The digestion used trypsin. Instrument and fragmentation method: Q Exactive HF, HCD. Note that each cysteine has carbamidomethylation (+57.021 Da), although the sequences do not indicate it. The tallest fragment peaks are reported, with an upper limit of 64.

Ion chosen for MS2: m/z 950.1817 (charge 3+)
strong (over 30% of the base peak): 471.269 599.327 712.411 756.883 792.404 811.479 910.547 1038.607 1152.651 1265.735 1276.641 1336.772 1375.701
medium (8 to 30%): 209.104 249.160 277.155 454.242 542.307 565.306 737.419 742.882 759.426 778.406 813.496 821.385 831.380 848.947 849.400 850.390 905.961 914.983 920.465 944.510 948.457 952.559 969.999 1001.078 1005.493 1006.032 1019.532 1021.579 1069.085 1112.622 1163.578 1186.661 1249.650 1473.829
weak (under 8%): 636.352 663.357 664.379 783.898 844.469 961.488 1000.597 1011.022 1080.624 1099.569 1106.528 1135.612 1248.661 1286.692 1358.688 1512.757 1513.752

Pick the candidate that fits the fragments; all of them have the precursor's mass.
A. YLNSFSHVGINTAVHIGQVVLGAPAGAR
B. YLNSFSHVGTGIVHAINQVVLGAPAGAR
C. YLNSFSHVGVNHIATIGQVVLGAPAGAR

Answer: B
Matches (b and y ions) = 17 for A, 26 for B and 17 for C.

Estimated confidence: almost certain, 99%
Fragment assignments: 471.269 [y5], 542.307 [y6], 599.327 [y7], 712.411 [y8], 811.479 [y9], 910.547 [y10], 1038.607 [y11], 1152.651 [y12], 1265.735 [y13], 1336.772 [y14], 1473.829 [y15], 737.419 [y15++], 1112.622 [y23++], 1286.692 [y26++], 277.155 [b2], 948.457 [b8], 1106.528 [b10], 1276.641 [b12], 1375.701 [b13], 1512.757 [b14], 756.883 [b14++], 792.404 [b15++], 848.947 [b16++], 905.961 [b17++], 969.999 [b18++], 1019.532 [b19++], 454.242 [y5-NH3], 1021.579 [y11-NH3], 831.380 [b7-H2O], 1358.688 [b13-NH3], 961.488 [b18-NH3++], 1011.022 [b19-NH3++], 249.160 [a2], 920.465 [a8], 944.510 [prec-NH3+++], 209.104 [internal HA], 1513.752 [b14 13C]